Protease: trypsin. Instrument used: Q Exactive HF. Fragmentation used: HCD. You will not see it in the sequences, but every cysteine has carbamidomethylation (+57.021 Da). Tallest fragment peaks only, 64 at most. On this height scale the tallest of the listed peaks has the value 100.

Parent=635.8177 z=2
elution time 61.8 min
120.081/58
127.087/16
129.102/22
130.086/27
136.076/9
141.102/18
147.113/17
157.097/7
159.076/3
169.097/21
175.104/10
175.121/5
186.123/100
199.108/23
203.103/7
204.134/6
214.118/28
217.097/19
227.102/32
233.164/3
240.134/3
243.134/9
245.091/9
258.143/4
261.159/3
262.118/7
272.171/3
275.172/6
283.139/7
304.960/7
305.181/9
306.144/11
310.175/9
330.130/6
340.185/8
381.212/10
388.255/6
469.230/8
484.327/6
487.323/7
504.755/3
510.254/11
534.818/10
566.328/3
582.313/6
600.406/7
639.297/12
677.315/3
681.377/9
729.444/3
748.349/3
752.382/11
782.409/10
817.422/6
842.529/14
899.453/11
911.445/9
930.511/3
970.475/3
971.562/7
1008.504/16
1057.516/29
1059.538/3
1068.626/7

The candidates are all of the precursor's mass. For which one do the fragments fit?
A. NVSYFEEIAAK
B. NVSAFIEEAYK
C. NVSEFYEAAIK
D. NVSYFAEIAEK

Option B.

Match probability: 0.99
Ions assigned: immonium F at 120.08 | y1-H2O at 129.10 | y1-NH3 at 130.09 | immonium Y at 136.08 | y1 at 147.11 | SA internal at 159.08 | a2 at 186.12 | b2 at 214.12 | FI-CO internal at 233.16 | VSA-H2O internal at 240.13 | IE internal at 243.13 | VSA internal at 258.14 | FI internal at 261.16 | b3-H2O at 283.14 | SAF internal at 306.14 | y2 at 310.18 | EEA internal at 330.13 | y3 at 381.21 | y4 at 510.25 | y5 at 639.30 | y6 at 752.38 | y7 at 899.45 | y9 at 1057.52
Likely co-fragmented peptide: TTPELEIVLQK/2 at m/z 635.86, with b2 at 203.10 | y2 at 275.17 | y3 at 388.26 | y4 at 487.32 | y5 at 600.41 | y6 at 729.44 | y7 at 842.53 | y9 at 1068.63